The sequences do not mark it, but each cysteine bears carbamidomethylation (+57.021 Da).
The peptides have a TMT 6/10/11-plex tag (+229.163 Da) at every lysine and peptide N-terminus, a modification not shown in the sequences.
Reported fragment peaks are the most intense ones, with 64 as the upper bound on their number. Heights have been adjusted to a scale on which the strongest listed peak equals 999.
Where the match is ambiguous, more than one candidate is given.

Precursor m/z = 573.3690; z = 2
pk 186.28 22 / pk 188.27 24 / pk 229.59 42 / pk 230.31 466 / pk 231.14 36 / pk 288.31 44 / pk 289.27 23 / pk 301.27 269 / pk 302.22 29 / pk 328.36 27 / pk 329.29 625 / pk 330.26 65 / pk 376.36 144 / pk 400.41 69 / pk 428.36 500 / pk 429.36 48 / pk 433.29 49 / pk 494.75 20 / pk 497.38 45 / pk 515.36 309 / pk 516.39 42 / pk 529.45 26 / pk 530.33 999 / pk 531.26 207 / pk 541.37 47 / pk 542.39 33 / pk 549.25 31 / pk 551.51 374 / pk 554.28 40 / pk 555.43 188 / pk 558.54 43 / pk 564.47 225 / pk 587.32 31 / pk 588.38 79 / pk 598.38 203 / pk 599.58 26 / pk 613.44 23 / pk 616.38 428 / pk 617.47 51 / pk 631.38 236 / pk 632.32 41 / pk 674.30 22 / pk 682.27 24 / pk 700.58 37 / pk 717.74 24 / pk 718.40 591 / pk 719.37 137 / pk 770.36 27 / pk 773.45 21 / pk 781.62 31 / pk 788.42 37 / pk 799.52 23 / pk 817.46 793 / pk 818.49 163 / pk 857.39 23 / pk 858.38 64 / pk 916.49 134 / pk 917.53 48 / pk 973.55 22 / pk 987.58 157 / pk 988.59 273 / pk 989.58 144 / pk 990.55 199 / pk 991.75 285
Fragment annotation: 301.27 = a1 | 329.29 = b1 | 376.36 = y1 | 428.36 = b2 | 429.36 = b2 M+1 | 433.29 = y2 | 497.38 = b3-18 | 515.36 = b3 | 516.39 = b3 M+1 | 530.33 = y3 | 531.26 = y3 M+1 | 564.47 = precursor-18^2+ | 588.38 = a4 | 598.38 = b4-18 | 613.44 = y4-18 | 616.38 = b4 | 617.47 = b4 M+1 | 631.38 = y4 | 632.32 = y4 M+1 | 718.40 = y5 | 719.37 = y5 M+1 | 770.36 = b6 | 799.52 = y6-18 | 817.46 = y6 | 818.49 = y6 M+1
Call: VVSTPGK (confident, 99%)
Elemental formula: C46[13C]8H94N10[15N]2O14
Error: +1.1 ppm
Bonds covered: 6 of 6
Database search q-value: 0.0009
Organism: Homo sapiens
Residues the ladder does not order: none

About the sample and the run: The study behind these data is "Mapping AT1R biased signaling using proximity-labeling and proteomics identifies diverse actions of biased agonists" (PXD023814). Sample organism: Homo sapiens. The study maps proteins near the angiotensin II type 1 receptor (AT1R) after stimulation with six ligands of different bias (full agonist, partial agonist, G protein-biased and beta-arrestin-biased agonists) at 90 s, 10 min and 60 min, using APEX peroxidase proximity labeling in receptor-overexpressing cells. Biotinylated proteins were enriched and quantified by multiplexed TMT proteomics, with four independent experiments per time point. Experimental condition: material: cells (streptavidin-enriched proximity-labeled proteins); genotype: doxycycline-inducible AT1R-APEX overexpression; extract: biotin-streptavidin enrichment; method: TMT multiplexed labeling, Orbitrap. Protein cleavage by trypsin. The spectra were recorded with CID fragmentation. Expect fragment mass errors of up to 0.5 m/z.